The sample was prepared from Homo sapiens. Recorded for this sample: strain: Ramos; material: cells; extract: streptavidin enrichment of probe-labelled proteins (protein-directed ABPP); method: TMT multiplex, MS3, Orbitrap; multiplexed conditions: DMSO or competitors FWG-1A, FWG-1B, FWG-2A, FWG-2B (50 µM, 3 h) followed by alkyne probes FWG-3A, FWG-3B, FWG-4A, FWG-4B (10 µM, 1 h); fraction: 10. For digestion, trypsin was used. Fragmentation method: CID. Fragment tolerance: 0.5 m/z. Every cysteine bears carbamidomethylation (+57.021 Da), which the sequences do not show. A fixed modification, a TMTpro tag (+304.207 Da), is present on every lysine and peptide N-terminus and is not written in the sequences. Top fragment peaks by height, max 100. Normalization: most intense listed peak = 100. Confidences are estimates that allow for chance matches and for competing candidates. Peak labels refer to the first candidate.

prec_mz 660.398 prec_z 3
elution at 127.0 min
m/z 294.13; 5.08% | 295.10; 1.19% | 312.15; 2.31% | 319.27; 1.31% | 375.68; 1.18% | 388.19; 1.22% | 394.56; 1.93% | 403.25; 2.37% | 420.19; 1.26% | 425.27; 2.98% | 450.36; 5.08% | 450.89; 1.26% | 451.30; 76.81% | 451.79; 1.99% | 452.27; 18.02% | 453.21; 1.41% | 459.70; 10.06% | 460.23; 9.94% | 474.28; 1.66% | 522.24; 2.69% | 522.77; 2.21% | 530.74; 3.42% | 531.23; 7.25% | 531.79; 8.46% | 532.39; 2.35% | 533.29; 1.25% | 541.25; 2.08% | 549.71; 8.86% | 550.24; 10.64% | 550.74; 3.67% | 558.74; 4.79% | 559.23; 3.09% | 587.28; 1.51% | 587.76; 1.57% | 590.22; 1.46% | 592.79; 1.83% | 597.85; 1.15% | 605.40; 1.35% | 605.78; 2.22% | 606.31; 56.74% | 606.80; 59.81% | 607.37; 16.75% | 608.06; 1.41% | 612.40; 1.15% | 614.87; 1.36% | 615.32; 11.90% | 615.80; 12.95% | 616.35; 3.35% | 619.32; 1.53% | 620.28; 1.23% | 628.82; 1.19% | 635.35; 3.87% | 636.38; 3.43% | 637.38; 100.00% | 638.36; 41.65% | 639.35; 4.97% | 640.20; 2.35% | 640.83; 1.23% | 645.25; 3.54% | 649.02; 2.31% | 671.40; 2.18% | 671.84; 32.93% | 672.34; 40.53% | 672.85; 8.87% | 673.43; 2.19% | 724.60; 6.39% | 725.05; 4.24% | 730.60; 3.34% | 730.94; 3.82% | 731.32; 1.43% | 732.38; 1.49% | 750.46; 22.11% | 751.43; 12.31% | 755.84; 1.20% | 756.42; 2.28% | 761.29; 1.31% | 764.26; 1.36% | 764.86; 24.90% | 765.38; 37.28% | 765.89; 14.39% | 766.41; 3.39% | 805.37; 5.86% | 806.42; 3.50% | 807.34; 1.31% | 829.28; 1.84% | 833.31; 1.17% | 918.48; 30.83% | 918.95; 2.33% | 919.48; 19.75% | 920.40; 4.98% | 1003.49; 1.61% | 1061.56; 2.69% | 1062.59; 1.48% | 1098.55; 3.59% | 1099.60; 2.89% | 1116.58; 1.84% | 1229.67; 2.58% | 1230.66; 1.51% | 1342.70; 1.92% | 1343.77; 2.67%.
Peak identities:
y1 +K 451.30
y2 +W 637.38
y3 +L 750.46
y6 +PTL 1061.56
y6(2+) 531.79
b5 805.37
b6 +L 918.48
b6(2+) 459.70
b9 +PTL 1229.67
b9(2+) 615.80
b10(2+) +L 672.34
b11(2+) +W 765.38
b8-18 1098.55
b8-18(2+) 549.71
b9-18(2+) 606.31
y2 M+1 638.36
y3 M+1 751.43
b5 M+1 806.42
y6 M+1 1062.59
b9 M+1 1230.66
Proposed peptides:
1) DIGTNLPTLLWK (prob. 99%)
Modified residues: only the fixed ones
Elemental formula: C80[13C]14H153N17[15N]4O24
Theoretical neutral mass: 1978.1748 Da
Matched intensity: 55%
From protein: Threonylcarbamoyladenosine tRNA methylthiotransferase (CDKAL1, Q5VV42)
Position in protein: 266-277
Taxon: Homo sapiens
Neutral mass: 1978.172 Da
Order not fixed by the main ion series: D1-N5, P7-L9